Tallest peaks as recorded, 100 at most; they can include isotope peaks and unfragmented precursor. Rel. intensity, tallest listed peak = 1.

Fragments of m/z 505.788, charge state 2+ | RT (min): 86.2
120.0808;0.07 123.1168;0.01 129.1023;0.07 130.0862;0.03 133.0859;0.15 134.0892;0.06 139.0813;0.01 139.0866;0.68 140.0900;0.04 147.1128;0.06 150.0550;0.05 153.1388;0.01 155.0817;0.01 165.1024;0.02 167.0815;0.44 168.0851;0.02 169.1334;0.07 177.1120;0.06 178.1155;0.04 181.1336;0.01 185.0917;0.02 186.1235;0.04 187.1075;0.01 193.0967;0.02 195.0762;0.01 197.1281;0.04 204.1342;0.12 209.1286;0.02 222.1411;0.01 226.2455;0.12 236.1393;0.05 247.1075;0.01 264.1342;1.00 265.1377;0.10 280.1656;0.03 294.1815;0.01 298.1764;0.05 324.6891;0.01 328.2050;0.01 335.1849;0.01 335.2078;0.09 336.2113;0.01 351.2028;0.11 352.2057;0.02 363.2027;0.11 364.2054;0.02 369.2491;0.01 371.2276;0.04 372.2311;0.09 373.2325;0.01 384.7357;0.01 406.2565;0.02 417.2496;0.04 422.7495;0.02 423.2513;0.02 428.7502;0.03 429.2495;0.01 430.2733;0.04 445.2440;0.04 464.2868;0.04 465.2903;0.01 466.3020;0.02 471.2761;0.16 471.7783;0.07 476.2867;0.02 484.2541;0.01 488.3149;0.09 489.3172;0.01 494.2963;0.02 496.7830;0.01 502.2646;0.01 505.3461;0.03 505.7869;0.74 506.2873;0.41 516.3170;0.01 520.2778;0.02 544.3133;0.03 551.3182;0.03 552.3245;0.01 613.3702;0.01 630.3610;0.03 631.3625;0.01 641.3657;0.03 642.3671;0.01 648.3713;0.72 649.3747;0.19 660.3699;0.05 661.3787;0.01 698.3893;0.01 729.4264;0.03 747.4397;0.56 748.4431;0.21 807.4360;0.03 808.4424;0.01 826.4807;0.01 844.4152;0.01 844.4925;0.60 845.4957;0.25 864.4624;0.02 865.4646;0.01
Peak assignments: 264.1342 (b3); 505.7869 (parent^2); 648.3713 (y6); 139.0866 (a2); 844.4925 (y8); 747.4397 (y7); 167.0815 (b2); 506.2873 (parent^2+i); 845.4957 (y8+i); 748.4431 (y7+i); 649.3747 (y6+i); 471.2761 (y9^2); 204.1342 (y2); 351.2028 (y3); 363.2027 (b4); 265.1377 (b3+i); 335.2078 (a4); 129.1023 (y1-H2O); 169.1334 (int PV-CO); 120.0808 (immonium F); 471.7783 (y9^2+i); 147.1128 (y1); 236.1393 (a3); 298.1764 (int PSL); 660.3699 (b7); 445.2440 (int PSLF); 197.1281 (int PV); 140.0900 (a2+i); 464.2868 (y4); 186.1235 (y2-H2O); 551.3182 (y5); 807.4360 (b8); 729.4264 (y7-H2O); 280.1656 (int PSL-H2O); 130.0862 (y1-NH3); 641.3657 (int PVPSLF); 630.3610 (y6-H2O); 168.0851 (b2+i); 185.0917 (int PS); 422.7495 (y8^2); 864.4624 (b9); 423.2513 (y8^2+i); 352.2057 (y3+i); 494.2963 (int PVPSL); 364.2054 (b4+i); 642.3671 (int PVPSLF+i); 294.1815 (int PPV); 661.3787 (b7+i); 808.4424 (b8+i); 826.4807 (y8-H2O); 336.2113 (a4+i); 465.2903 (y4+i); 324.6891 (y6^2); 187.1075 (y2-NH3); 552.3245 (y5+i); 865.4646 (b9+i); 631.3625 (y6-H2O+i); 496.7830 (parent-H2O^2); 502.2646 (int PSLFG)
Peptide: S[-18.0106]PPVPSLFGK
Certainty: 90%
Mods: dehydration on S1; Formula: C49H75N11O12; Share of listed intensity explained: 86%; Backbone bonds with an ion: 9 of 9; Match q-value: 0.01; Measured neutral mass: 1009.561 Da

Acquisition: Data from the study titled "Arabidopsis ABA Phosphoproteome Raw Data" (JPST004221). The material is from Arabidopsis thaliana. Experimental condition: strain: Col-0; genotype: wild type; material: root; treatment: abscisic acid (ABA); dose: 50 µM; time: 0 min; extract: phosphopeptide enrichment (HAMMOC). Digestion protease: trypsin. Which instrument and fragmentation? Q Exactive and HCD.